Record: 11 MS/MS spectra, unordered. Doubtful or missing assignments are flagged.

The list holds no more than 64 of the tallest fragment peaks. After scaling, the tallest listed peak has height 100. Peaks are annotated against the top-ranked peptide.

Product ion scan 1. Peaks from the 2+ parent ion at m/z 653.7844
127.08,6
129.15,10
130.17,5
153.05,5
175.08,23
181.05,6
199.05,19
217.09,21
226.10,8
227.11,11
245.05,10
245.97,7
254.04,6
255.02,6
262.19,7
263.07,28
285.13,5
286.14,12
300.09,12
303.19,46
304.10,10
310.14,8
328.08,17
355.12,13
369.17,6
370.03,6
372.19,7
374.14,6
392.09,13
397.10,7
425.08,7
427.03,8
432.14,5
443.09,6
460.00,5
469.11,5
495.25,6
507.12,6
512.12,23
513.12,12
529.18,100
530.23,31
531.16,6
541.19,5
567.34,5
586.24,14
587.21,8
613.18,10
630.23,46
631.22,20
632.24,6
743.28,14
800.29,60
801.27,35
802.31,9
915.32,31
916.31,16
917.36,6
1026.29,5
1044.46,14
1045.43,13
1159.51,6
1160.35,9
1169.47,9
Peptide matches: not identified

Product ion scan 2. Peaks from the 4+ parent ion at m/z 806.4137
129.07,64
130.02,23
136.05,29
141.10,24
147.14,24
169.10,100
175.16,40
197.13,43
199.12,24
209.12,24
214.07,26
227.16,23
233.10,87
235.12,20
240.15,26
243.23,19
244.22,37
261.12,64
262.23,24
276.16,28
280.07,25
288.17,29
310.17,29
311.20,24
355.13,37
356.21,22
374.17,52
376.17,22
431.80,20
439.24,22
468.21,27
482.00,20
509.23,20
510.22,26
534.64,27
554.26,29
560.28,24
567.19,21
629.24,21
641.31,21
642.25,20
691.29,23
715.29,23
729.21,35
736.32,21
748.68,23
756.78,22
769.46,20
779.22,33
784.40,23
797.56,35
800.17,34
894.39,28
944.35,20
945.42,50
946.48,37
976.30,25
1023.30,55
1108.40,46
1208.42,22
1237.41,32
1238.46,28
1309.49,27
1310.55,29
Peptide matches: not identified

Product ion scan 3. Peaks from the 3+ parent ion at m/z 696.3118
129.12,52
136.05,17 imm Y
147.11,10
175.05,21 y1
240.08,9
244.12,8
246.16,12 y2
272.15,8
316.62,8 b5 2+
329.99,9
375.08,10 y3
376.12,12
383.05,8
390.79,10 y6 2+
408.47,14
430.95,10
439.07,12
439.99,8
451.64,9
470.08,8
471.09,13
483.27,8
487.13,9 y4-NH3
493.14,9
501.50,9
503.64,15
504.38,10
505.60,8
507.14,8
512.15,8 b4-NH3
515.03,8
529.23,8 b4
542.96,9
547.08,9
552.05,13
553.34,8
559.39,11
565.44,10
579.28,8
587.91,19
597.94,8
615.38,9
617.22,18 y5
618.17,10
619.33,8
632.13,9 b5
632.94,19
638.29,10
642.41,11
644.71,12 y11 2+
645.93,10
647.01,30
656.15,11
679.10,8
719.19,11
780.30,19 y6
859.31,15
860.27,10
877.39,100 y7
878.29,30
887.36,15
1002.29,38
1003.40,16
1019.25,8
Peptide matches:
1. KREDCS[Phospho]PADKPYIEEAR	highly likely
2. KREDCSPADKPY[Phospho]IEEAR	less likely
Modifications: phosphorylation on S6
Chemical formula: C84H136N25O33PS
Theoretical neutral mass: 2085.9191 Da
Error: -2.6 ppm

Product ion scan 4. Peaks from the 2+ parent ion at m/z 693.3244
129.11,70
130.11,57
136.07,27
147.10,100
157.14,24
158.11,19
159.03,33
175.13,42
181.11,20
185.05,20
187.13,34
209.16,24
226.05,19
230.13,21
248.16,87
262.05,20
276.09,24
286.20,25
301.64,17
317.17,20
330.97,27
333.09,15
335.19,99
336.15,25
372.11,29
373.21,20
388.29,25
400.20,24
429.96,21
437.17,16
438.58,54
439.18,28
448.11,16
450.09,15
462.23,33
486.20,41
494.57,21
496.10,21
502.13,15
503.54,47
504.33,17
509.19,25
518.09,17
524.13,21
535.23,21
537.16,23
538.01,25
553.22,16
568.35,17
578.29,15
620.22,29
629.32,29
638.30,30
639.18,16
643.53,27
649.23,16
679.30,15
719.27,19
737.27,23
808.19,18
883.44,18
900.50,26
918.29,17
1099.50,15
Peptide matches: no reliable match

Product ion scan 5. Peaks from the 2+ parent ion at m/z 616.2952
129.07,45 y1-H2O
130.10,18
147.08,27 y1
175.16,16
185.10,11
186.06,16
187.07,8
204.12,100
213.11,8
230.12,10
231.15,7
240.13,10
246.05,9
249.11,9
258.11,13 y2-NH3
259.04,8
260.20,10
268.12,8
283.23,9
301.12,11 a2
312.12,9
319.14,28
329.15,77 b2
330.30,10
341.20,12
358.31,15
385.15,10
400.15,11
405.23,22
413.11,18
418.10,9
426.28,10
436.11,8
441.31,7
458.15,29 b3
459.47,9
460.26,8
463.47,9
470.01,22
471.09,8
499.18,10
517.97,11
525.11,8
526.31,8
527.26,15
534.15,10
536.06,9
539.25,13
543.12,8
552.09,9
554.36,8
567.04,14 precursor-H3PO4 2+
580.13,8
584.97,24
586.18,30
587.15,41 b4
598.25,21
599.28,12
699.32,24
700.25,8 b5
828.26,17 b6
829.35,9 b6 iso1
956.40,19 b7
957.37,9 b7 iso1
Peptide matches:
1. T[Phospho]M[Oxidation]EELKKQK picked at isotope +1	highly likely
2. VSNS[Phospho]GRFKEK	less likely
Modifications: phosphorylation on T1 and oxidation on M2
Chemical formula: C48H88N13O20PS
Theoretical neutral mass: 1229.5727 Da

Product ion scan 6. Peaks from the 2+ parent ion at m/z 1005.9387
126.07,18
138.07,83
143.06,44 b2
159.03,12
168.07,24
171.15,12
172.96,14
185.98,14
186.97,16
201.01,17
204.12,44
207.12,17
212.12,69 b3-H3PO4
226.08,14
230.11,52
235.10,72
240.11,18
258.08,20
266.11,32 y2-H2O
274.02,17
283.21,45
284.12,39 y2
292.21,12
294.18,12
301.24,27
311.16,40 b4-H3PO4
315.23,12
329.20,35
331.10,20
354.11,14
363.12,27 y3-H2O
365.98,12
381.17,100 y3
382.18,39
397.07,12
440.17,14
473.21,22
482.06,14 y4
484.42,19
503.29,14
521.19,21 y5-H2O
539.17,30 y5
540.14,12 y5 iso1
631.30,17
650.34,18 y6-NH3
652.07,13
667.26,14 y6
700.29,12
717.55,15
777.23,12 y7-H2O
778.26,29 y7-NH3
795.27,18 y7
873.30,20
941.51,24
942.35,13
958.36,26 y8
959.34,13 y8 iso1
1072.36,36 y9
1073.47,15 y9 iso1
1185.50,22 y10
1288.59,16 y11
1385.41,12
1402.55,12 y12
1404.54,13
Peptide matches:
1. AAS[Phospho]VAENCINYQQGTPHK	almost certain
Modifications: phosphorylation on S3
Chemical formula: C81H128N25O31PS
Theoretical neutral mass: 2009.8666 Da
Error: -1.9 ppm

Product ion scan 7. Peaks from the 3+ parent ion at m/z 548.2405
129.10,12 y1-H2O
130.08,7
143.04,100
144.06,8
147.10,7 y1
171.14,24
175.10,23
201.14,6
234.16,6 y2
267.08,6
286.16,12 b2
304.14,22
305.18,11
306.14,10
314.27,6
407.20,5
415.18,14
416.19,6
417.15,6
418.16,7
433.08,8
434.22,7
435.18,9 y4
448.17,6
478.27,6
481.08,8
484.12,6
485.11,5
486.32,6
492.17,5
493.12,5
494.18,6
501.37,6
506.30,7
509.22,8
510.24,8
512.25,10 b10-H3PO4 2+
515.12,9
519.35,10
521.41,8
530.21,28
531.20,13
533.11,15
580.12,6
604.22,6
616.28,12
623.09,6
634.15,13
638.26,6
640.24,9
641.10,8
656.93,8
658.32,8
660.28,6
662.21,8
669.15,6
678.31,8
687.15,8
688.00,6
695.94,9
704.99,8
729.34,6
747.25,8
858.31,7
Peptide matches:
1. ERAQSDS[Phospho]PVASSNSK	highly likely
Modifications: phosphorylation on S7
Chemical formula: C61H104N21O30P
Theoretical neutral mass: 1641.6996 Da
Error: +0.1 ppm

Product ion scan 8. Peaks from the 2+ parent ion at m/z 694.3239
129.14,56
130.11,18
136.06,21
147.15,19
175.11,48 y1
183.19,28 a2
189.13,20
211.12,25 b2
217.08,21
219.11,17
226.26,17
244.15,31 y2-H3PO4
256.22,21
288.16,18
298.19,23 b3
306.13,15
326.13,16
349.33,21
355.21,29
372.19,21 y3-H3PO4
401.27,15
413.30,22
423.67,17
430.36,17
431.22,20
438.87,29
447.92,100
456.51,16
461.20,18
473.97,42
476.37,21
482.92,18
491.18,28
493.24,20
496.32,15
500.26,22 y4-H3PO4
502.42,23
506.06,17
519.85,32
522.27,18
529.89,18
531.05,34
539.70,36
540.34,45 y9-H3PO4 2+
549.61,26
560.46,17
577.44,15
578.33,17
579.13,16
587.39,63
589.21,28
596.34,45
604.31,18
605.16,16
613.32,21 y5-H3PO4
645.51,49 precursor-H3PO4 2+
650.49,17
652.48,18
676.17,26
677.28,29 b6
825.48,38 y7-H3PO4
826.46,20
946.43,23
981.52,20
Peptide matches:
1. IPSS[Phospho]PDLKKS[Phospho]R	more likely than not
2. IPS[Phospho]SPDLKKS[Phospho]R	less likely

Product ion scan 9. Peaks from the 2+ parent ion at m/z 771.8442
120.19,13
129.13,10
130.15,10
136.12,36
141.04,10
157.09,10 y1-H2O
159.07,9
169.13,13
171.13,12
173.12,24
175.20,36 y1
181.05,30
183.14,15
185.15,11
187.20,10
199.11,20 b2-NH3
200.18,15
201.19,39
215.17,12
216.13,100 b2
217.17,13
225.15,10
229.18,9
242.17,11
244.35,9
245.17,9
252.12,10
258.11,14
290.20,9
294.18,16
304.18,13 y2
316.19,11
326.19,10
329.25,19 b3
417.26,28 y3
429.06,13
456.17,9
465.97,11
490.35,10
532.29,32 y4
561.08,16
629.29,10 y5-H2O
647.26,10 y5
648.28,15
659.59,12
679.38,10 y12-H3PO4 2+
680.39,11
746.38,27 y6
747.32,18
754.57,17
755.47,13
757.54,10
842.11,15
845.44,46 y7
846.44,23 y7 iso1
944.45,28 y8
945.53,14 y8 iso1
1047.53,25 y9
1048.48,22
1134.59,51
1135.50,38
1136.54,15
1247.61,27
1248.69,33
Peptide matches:
1. SQLS[Phospho]CVVVDDIER	more likely than not
2. S[Phospho]QLSCVVVDDIER	less likely

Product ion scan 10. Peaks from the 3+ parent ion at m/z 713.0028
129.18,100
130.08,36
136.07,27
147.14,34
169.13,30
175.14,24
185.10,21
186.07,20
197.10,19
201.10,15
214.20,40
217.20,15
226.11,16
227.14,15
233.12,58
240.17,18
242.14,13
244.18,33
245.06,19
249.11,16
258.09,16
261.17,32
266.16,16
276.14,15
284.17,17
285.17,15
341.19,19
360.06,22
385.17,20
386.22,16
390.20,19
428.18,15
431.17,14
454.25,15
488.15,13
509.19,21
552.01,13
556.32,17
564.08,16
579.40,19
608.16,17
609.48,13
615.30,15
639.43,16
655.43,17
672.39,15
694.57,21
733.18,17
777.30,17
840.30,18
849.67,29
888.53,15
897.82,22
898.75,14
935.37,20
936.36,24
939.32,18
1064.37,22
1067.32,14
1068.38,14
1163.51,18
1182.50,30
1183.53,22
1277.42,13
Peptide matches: none found

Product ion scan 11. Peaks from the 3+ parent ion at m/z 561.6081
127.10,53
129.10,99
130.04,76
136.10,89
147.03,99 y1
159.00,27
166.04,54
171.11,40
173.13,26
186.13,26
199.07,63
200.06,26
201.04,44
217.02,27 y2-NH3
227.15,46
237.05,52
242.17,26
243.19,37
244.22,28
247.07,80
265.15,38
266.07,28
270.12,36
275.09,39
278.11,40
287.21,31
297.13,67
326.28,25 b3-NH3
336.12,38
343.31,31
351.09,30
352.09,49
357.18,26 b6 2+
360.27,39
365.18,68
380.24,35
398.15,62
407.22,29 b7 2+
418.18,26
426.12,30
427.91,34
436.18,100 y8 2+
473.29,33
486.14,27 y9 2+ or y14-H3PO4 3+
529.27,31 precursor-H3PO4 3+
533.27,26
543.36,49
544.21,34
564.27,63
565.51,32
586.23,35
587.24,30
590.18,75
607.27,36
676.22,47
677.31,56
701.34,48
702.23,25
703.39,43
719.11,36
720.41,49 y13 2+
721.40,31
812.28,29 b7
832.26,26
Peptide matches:
1. ENVELKVGT[Phospho]DGARSK	about even
2. ENVELKVGTDGARS[Phospho]K	less likely

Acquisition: Sample from Mus musculus. The study asks how inhibiting Hsp90 in the spinal cord changes mu-opioid receptor signaling and morphine pain relief in mice. For proteomics, spinal cord lysates from mice treated intrathecally with the Hsp90 inhibitor 17-AAG or with vehicle (3 mice each) were compared by label-free quantitative proteomics. Instrument: Orbitrap Fusion Lumos. The fragment scans are low resolution (about ±0.5 m/z).